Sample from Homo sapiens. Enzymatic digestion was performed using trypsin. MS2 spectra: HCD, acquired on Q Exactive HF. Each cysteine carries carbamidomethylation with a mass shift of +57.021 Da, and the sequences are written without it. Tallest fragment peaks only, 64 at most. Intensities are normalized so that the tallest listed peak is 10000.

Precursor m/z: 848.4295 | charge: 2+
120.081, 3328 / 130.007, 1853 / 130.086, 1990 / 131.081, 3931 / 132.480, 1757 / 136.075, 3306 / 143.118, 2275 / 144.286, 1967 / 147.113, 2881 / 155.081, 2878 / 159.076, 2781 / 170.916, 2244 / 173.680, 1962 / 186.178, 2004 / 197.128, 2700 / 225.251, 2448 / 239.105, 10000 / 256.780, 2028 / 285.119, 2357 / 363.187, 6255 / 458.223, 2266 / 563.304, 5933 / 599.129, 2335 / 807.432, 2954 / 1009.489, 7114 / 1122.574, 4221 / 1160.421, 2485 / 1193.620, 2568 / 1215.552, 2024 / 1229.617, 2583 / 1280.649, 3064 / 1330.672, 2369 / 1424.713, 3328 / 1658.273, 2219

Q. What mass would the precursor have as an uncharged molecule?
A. Using (m/z − 1.00728) × 2, the mass is 1694.844 Da.

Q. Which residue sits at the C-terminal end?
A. K = lysine.

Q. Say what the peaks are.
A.
- y1 +K, 147.113
- y3 +SE, 363.187
- y5 +SI, 563.304
- y7 +MI, 807.432
- y9 +SD, 1009.489
- y10 +L, 1122.574
- y11 +A, 1193.620
- y12 +S, 1280.649
- y14 +GS, 1424.713
- b2 +SA, 159.076
- y1-17, 130.086
- a2, 131.081

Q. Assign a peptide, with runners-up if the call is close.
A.
#1 SALGSSALSDMISISEK | 99%

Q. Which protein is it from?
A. Tyrosine-protein kinase Fer (FER, P16591), residues 437 to 453.

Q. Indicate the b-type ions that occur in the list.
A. b2.

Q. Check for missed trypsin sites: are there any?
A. Missed sites: 0.

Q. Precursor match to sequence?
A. Calculated m/z: 848.4271; error: +2.8 ppm.